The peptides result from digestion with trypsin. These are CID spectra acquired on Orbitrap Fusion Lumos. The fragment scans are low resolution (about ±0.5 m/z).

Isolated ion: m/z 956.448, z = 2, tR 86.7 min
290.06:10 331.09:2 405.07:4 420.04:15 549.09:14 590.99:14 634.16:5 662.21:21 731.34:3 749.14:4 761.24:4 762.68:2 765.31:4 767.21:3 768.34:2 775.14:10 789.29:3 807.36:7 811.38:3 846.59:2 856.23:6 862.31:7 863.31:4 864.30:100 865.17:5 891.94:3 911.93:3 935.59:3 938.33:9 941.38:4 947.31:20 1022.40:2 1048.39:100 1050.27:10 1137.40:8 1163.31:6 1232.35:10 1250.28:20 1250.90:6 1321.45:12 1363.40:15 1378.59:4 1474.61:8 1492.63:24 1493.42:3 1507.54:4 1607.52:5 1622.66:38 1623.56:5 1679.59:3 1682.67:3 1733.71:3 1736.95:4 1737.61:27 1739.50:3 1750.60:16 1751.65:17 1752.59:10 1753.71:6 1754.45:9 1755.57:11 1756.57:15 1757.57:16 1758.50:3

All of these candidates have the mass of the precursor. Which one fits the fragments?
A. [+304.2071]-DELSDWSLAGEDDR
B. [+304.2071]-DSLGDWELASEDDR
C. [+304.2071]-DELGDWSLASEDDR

A = [+304.2071]-DELSDWSLAGEDDR.

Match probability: 99%
Identified fragments:
ion	m/z
y9	1048.39
b5	864.30
b12	1622.66
b13	1737.61
y13	1492.63
b3 or y6	662.21
precursor-H2O++	947.31
y11	1250.28
b1	420.04
y12	1363.40
y5	590.99
b2	549.09
b9	1321.45
b6	1050.27
y2	290.06
b8-H2O or y11-H2O	1232.35
y7	775.14
b7	1137.40
y13-H2O	1474.61
y8	862.31
y10	1163.31
b12 M+1	1623.56
a3	634.16
b5 M+1	865.17
b4	749.14
y8 M+1	863.31
b10	1378.59
b11	1507.54
y3	405.07
b4-H2O	731.34
a6	1022.40